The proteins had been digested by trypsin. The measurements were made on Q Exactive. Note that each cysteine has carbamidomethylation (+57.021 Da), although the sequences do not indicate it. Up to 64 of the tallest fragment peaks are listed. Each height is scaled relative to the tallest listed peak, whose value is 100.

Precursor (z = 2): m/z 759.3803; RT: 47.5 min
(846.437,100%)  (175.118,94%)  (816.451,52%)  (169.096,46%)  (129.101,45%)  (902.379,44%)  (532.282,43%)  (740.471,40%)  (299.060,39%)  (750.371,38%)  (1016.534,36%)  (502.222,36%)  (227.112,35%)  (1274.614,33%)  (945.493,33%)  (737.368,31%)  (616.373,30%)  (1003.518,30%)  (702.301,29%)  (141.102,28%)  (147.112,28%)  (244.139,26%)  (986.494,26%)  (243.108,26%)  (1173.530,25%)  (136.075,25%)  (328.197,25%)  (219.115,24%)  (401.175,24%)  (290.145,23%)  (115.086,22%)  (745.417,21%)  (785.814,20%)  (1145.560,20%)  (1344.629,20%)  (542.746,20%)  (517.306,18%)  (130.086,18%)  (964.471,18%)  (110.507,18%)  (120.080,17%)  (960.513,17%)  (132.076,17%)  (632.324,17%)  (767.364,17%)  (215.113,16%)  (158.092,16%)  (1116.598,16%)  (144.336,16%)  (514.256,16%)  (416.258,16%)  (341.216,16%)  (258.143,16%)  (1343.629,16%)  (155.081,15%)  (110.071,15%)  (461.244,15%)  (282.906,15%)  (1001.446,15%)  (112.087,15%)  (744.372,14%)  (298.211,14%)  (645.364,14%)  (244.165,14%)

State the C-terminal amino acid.
Arginine, i.e. R.

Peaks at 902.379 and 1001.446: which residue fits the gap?
A difference of 99.067 is observed; it matches valine (V), residue mass 99.068.

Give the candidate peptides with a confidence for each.
SREEAEAEVTALGR
Match confidence: secure, 99%
Runners-up: none

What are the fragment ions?
112.09 immonium R-NH3, 158.09 y1-NH3, 175.12 y1, 215.11 y2-NH3, 227.11 b2-NH3, 244.14 b2, 328.20 y3-NH3, 416.26 y4, 502.22 b4, 517.31 y5, 542.75 b10-H2O²⁺, 616.37 y6, 702.30 b6, 745.42 y7, 750.37 parent-H2O²⁺, 816.45 y8, 902.38 b8, 945.49 y9, 1001.45 b9, 1016.53 y10, 1173.53 b11, 1274.61 y12, 1343.63 b13, 1344.63 b13+i

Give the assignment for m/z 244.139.
The ion observed at m/z 244.139 is b2. It represents the first 2 residues (SR), charge 1+.

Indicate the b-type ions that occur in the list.
b2, b4, b6, b8, b9, b11 and b13.

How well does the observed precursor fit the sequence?
Against the calculated m/z of 759.3814, the error is -1.4 ppm.